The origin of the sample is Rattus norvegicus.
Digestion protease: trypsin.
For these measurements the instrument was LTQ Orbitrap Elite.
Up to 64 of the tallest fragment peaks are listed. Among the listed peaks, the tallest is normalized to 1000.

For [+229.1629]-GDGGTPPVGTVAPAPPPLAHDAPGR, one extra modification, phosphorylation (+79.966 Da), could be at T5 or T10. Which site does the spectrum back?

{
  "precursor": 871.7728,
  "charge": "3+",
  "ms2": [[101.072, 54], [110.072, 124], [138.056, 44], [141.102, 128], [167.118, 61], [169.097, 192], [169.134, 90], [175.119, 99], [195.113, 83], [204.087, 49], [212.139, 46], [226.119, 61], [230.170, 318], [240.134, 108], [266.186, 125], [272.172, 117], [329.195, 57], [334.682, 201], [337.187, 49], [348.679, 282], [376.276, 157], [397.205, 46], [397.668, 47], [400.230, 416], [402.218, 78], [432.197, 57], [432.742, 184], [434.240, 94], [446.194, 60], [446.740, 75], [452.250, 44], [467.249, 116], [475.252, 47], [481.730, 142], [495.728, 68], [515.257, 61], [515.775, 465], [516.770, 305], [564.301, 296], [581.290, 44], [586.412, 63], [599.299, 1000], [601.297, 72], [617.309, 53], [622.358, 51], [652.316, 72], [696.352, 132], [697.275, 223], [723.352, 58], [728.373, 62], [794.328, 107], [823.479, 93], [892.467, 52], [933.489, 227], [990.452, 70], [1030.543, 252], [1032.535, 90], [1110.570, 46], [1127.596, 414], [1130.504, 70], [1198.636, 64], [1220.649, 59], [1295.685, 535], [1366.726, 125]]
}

On the basis of b5 at 697.275, b6 at 794.328 and b8 at 990.452, the site that fits is T5, not T10. T5 is the site: [+229.1629]-GDGGT[+79.9663]PPVGTVAPAPPPLAHDAPGR.

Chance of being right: 0.99
Fragment assignments: 175.12 y1, 329.20 y3, 400.23 y4, 515.26 y5, 652.32 y6, 723.35 y7, 933.49 y9, 467.25 y9++, 1030.54 y10, 515.78 y10++, 1127.60 y11, 564.30 y11++, 1198.64 y12, 1295.69 y13, 1366.73 y14, 402.22 b2, 697.28 b5, 794.33 b6, 990.45 b8, 1110.57 y11-NH3, 599.30 b5-H3PO4, 696.35 b6-H3PO4, 892.47 b8-H3PO4, 1130.50 b10-H2O, 1220.65 b12-H3PO4, 141.10 AP-CO internal, 167.12 PP-CO internal, 169.10 AP internal, 195.11 PP internal, 226.12 APG internal, 240.13 APA internal, 337.19 APAP internal, 452.25 PPVGT internal, 110.07 imm(H), 230.17 cleaved tag